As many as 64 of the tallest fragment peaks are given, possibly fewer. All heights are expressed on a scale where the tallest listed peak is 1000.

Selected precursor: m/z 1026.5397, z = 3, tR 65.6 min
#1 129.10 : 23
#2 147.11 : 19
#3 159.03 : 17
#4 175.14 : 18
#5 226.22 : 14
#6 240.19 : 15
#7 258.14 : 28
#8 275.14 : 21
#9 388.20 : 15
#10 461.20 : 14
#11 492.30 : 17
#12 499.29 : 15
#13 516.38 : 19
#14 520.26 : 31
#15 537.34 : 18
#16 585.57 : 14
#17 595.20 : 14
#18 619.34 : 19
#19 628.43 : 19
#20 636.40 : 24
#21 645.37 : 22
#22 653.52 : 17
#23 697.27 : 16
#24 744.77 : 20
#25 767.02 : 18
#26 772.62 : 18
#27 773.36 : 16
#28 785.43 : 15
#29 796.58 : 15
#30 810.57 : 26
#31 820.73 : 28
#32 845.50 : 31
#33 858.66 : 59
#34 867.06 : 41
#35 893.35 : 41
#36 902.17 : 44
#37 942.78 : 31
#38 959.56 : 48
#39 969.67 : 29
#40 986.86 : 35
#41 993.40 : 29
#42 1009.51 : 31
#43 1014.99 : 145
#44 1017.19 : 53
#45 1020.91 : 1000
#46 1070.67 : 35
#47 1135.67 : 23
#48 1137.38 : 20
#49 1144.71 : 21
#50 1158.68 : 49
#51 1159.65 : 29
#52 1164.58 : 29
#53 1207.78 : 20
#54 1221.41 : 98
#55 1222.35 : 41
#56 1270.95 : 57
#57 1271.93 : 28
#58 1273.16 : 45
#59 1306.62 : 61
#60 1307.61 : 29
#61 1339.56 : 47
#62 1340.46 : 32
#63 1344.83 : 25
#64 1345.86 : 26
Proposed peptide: QGTLHVGDEIREINGISVANQTVEQLQK selected as M+1, 0.80
Precursor neutral mass: 3076.597 Da (M+1 peak)
Explained peaks:
- 129.10: y1-H2O
- 258.14: y2-NH3
- 275.14: y2
- 520.26: b5-NH3
- 636.40: b6
- 645.37: y5
- 810.57: b15^2
- 845.50: y7
- 867.06: b16^2
- 1158.68: y10
- 1159.65: y10 13C
- 1207.78: b23-H2O^2
- 1221.41: y22^2
- 1270.95: y23^2
- 1344.83: y12

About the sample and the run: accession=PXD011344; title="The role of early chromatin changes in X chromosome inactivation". Sample: Mus musculus. Recorded for this sample: strain: TX1072 female embryonic stem cell line or derived clone; material: embryonic stem cell nuclear extract; extract: anti-FLAG immunoprecipitation, on-bead digest. The proteins were cleaved with trypsin. MS instrument: Orbitrap Fusion | fragmentation: HCD. Expect fragment mass errors of up to 0.5 m/z.